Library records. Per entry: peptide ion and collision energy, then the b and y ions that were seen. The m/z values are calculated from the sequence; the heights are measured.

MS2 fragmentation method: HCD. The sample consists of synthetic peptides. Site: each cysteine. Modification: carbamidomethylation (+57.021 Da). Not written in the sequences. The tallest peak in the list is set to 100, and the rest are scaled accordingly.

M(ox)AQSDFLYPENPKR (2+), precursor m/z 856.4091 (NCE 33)
175.119	11.0 = y1+
219.080	13.0 = b2+
347.138	20.0 = b3+
400.267	13.0 = y3+
434.170	3.0 = b4+
514.310	14.0 = y4+
549.197	7.0 = b5+
643.352	3.0 = y5+
696.266	4.0 = b6+
740.405	100.0 = y6+
747.373	2.0 = y12++
782.891	1.0 = y13++
809.350	4.0 = b7+
903.468	47.0 = y7+
972.413	2.0 = b8+
1016.552	23.0 = y8+
1163.621	23.0 = y9+
1278.648	13.0 = y10+
1365.680	27.0 = y11+
1493.738	6.0 = y12+
1564.775	1.0 = y13+

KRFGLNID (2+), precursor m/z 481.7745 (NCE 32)
134.045	7.0 = y1+
247.129	13.0 = y2+
285.203	4.0 = b2+
301.692	3.0 = b5++
358.714	19.0 = b6++
415.256	12.0 = b7++
489.293	4.0 = b4+
602.377	19.0 = b5+
716.420	100.0 = b6+
829.504	2.0 = b7+
834.447	4.0 = y7+

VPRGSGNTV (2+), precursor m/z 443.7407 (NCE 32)
118.086	23.0 = y1+
197.128	2.0 = b2+
219.134	22.0 = y2+
334.677	4.0 = b7++
353.230	4.0 = b3+
385.201	11.0 = b8++
394.206	2.0 = y8++
497.283	4.0 = b5+
554.305	18.0 = b6+
668.347	100.0 = b7+
690.353	4.0 = y7+
769.395	31.0 = b8+
787.406	25.0 = y8+

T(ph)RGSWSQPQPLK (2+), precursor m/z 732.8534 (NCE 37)
147.113	35.0 = y1+
260.197	18.0 = y2+
357.250	100.0 = y3+
485.308	2.0 = y4+
582.361	19.0 = y5+
642.346	12.0 = y11++
797.452	3.0 = y7+
1127.584	3.0 = y10+

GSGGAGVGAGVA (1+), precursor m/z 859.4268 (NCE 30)
330.141	57.7 = b5+
374.203	38.5 = y5+
387.162	61.5 = b6+
473.272	30.8 = y6+
486.231	100.0 = b7+
530.293	30.8 = y7+
543.252	53.9 = b8+
614.289	65.4 = b9+
671.311	80.8 = b10+
770.379	73.1 = b11+